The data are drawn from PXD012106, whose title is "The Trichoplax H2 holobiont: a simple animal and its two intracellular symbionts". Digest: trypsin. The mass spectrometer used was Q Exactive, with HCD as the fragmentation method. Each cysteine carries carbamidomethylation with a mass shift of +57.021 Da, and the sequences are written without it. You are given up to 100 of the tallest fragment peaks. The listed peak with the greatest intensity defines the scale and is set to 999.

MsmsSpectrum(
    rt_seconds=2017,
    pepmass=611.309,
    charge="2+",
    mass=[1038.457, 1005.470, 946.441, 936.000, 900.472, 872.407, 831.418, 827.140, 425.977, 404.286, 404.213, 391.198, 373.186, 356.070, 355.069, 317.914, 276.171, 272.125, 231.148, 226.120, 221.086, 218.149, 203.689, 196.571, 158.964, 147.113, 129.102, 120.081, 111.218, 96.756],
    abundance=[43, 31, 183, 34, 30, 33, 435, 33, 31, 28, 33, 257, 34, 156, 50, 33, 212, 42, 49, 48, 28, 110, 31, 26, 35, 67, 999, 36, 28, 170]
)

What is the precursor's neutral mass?
Result 1220.603 Da; calc: (m/z − 1.00728) × 2.

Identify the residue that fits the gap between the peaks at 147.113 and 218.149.
Spacing 71.036 -> alanine (A), residue mass 71.037.

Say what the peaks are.
y1 +K 147.11; y2 +A 218.15; y4 +GE 404.21; y8 831.42; y9 +D 946.44; b2 +FK 276.17; b3 +D 391.20; y1-18 129.10; b3-18 373.19; immonium F 120.08

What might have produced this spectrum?
FKDPSKDGEAK
Certainty: high, 99%

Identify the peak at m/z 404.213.
m/z 404.213 is identified as y4, representing the last 4 residues (GEAK), charge 1+.

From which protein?
H(+)-transporting two-sector ATPase (TRIADDRAFT_50246, B3RW75, Trichoplax adhaerens), residues 566 to 576.

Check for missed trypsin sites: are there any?
n = 2; after K2 and K6.

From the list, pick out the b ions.
b2 and b3.